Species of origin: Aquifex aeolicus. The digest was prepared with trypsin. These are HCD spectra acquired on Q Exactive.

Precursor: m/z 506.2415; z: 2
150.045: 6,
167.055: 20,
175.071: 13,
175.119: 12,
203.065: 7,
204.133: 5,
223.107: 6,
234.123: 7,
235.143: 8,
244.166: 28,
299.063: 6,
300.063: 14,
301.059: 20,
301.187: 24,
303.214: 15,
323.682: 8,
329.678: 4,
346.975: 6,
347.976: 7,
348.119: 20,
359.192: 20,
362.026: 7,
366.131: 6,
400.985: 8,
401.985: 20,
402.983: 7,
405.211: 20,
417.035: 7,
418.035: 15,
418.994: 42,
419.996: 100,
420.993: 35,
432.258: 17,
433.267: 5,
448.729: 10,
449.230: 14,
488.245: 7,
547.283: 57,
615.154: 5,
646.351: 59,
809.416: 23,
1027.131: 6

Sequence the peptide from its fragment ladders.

Converting the precursor at m/z 506.2415 (2+) to neutral mass gives 1010.468 Da.

y series read C-terminus first; origin at water plus a proton (19.018):
y1 175.119: +156.101 = R
y2 303.214: +128.095 = K
y3 432.258: +129.044 = E
y4 547.283: +115.025 = D
y5 646.351: +99.068 = V
y6 809.416: +163.065 = Y
Last y ion to whole peptide (MH+): 202.06 = a mass that would fit A + M, or D + S

Stepping through the b ions from the N-terminus, beginning from a proton (1.007):
b2 203.065: +202.058 = a mass that would fit A + M, or D + S
b3 366.131: +163.066 = Y

So far the sequence reads {202.058}YVDEKR, with masses in place of the unread parts.

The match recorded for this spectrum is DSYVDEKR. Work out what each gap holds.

- DS: calculated 202.059, observed 202.058
Its calculated mass is 1010.467 Da, and the precursor gives 1010.468.

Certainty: 0.99
Explained peaks: 175.071 [a2+]; 175.119 [y1+]; 203.065 [b2+]; 303.214 [y2+]; 323.682 [y5++]; 348.119 [b3-H2O+]; 366.131 [b3+]; 405.211 [y6++]; 432.258 [y3+]; 448.729 [y7++]; 547.283 [y4+]; 646.351 [y5+]; 809.416 [y6+]